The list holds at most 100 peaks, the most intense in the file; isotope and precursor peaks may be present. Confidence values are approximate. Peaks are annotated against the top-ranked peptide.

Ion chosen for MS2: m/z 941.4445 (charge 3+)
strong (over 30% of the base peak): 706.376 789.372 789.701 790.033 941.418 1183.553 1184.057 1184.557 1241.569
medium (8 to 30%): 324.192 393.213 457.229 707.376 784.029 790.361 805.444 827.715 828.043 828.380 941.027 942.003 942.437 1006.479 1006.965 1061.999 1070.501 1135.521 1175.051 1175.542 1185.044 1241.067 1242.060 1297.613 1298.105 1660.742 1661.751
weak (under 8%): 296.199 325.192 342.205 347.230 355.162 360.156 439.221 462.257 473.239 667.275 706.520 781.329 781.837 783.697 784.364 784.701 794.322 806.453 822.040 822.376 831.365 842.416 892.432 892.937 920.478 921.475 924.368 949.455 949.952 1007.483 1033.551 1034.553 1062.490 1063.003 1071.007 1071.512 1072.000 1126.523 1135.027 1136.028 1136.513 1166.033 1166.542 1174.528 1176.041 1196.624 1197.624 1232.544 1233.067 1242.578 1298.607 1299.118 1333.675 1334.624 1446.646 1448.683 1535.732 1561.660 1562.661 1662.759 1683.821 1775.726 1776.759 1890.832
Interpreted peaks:
347.230 → y3
462.257 → y4
706.376 → y6
805.444 → y7
920.478 → y8
1033.551 → y9
1196.624 → y10
1333.675 → y11
1535.732 → y13
892.432 → y15^2+
949.455 → y16^2+
1006.479 → y17^2+
1070.501 → y18^2+
1135.027 → y19^2+
1183.553 → y20^2+
1241.067 → y21^2+
827.715 → y21^3+
1297.613 → y22^2+
342.205 → b3
457.229 → b4
1061.999 → y18-NH3^2+
1126.523 → y19-NH3^2+
1174.528 → y20-H2O^2+
1175.051 → y20-NH3^2+
1232.544 → y21-NH3^2+
324.192 → b3-H2O
439.221 → b4-H2O
355.162 → internal PEQ
360.156 → internal PFD
473.239 → internal PFDL
325.192 → b3-H2O iso1
707.376 → y6 iso1
806.453 → y7 iso1
828.043 → y21^3+ iso1
828.380 → y21^3+ iso2
892.937 → y15^2+ iso1
921.475 → y8 iso1
949.952 → y16^2+ iso1
1034.553 → y9 iso1
1071.007 → y18^2+ iso1
1071.512 → y18^2+ iso2
1135.521 → y19^2+ iso1
1136.028 → y19^2+ iso2
1184.057 → y20^2+ iso1
1184.557 → y20^2+ iso2
1197.624 → y10 iso1
1241.569 → y21^2+ iso1
1242.060 → y21^2+ iso2
1298.105 → y22^2+ iso1
1298.607 → y22^2+ iso2
1299.118 → y22^2+ iso3
Top hit: EVLDPEQNNTFSDHYLDVPFDLSK
Est. probability: 0.99
Also possible: none close
Formula: C126H184N30O44 | Theoretical neutral mass: 2821.3083 Da | Error: +1.2 ppm | Bond coverage: 17 of 23 | Measured neutral mass: 2821.312 Da | Termini: one end was not made by the enzyme

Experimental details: Species: Myxococcus xanthus DK 1622. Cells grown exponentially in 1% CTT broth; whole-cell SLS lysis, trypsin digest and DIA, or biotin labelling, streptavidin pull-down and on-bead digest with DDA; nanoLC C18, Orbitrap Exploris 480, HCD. Digestion protease: trypsin. Tandem mass spectra were obtained on Orbitrap Exploris 480 by means of HCD fragmentation.